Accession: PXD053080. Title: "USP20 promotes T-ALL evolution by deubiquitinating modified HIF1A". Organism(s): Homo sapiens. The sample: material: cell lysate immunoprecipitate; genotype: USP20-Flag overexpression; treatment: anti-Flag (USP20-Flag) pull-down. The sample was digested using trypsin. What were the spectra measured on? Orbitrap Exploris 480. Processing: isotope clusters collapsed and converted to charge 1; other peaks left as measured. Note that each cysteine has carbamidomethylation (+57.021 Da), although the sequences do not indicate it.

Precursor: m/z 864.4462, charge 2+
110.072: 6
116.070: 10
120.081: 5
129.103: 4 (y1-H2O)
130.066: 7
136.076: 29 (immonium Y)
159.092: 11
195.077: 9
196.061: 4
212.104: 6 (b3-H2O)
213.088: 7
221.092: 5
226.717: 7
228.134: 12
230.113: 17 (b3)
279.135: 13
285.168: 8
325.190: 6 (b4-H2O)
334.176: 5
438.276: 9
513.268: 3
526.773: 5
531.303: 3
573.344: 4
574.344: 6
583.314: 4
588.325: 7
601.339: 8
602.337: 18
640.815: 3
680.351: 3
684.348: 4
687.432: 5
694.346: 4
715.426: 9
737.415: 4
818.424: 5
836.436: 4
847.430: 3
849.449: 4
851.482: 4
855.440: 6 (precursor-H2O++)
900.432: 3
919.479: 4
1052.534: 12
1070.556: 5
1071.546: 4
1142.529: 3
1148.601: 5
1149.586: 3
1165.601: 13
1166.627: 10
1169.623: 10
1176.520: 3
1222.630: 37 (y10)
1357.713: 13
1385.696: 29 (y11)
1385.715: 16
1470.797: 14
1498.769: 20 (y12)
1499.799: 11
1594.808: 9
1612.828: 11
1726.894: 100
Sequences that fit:
1) SAAIYNPVIYIMMNK | 60%